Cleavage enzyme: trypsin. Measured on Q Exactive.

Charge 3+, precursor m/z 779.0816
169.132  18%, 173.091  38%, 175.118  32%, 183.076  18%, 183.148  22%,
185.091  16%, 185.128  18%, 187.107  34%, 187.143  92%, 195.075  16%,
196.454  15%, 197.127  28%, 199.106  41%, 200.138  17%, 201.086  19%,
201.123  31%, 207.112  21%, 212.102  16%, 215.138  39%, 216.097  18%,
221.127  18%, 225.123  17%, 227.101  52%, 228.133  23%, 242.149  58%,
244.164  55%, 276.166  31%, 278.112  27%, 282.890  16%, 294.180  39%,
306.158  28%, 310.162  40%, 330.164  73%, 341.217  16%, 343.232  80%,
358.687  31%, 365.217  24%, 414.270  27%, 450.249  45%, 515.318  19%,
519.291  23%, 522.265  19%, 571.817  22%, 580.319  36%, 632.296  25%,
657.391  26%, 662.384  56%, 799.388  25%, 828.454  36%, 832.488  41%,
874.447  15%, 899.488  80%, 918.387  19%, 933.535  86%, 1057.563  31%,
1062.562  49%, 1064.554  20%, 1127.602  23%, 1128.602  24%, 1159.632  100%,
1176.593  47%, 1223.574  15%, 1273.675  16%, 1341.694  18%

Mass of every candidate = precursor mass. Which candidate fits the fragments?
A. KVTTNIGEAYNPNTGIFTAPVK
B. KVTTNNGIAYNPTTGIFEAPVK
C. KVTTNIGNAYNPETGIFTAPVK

(C)
Looking at matched b and y ions, we get 7 for A, 10 for B and 14 for C.

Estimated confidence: 0.99
Identified fragments: [(343.232, "y3"), (414.270, "y4"), (515.318, "y5"), (662.384, "y6"), (832.488, "y8"), (933.535, "y9"), (1159.632, "y11"), (580.319, "y11(2+)"), (657.391, "b6"), (828.454, "b8"), (899.488, "b9"), (450.249, "b9(2+)"), (1062.562, "b10"), (1176.593, "b11")]